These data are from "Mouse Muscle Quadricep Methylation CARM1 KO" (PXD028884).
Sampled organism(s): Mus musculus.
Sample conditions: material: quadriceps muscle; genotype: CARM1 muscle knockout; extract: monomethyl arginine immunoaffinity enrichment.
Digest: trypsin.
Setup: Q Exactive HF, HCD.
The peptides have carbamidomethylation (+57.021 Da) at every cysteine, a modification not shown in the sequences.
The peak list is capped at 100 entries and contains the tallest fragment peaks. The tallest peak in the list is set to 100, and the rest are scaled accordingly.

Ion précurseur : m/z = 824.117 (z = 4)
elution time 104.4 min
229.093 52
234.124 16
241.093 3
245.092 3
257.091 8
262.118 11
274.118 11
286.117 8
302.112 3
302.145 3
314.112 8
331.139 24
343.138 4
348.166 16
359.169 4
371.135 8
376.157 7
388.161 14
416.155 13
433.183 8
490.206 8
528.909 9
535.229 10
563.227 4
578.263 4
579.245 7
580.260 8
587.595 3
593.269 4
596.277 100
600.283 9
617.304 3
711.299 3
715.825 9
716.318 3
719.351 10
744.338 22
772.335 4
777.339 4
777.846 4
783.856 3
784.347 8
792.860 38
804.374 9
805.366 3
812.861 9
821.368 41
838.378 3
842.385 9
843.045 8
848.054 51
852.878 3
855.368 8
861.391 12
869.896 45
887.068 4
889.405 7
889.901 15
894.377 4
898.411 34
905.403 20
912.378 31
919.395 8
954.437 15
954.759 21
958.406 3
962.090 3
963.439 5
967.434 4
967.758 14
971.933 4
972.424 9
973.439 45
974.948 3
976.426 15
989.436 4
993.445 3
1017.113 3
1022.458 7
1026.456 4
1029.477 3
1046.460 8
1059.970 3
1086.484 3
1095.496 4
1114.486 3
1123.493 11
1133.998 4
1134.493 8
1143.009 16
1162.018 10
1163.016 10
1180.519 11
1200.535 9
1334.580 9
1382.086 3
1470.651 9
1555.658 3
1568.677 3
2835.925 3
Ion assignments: -
Leading candidate: unknown
Observed mass: 3292.439 Da